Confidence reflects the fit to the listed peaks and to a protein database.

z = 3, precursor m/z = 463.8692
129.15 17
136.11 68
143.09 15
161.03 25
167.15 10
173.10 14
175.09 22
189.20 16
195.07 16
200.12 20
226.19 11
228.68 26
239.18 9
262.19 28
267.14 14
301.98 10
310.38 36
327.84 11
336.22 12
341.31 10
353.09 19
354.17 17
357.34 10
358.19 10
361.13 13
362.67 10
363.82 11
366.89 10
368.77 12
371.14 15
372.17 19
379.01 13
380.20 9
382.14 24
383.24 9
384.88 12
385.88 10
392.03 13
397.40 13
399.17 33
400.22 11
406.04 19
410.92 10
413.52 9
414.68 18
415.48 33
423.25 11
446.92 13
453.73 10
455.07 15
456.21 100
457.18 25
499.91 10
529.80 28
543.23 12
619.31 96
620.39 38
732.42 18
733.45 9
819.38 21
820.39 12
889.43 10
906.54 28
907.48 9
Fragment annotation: 136.11 [imm(Y)], 175.09 [y1], 189.20 [b2], 228.68 [y4++], 262.19 [y2], 310.38 [y5++], 366.89 [y6++], 399.17 [y3], 400.22 [y3 13C], 453.73 [y8++], 456.21 [y4], 457.18 [y4 13C], 543.23 [a5], 619.31 [y5], 620.39 [y5 13C], 732.42 [y6], 733.45 [y6 13C], 819.38 [y7], 820.39 [y7 13C], 906.54 [y8], 907.48 [y8 13C]
Peptide matches:
  TSS[Phospho]QSSIYGHSR 45%
  TS[Phospho]SQSSIYGHSR 30%
  T[Phospho]SSQSSIYGHSR 20%
Organism: Saccharomyces cerevisiae
Neutral mass: 1388.586 Da

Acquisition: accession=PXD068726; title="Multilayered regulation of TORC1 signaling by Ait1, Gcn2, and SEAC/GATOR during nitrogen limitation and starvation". Taxon: Saccharomyces cerevisiae. For digestion, trypsin was used. The mass spectrometer used for acquisition was Orbitrap Fusion Lumos. Low-resolution MS/MS; allow 0.5 m/z on fragment masses.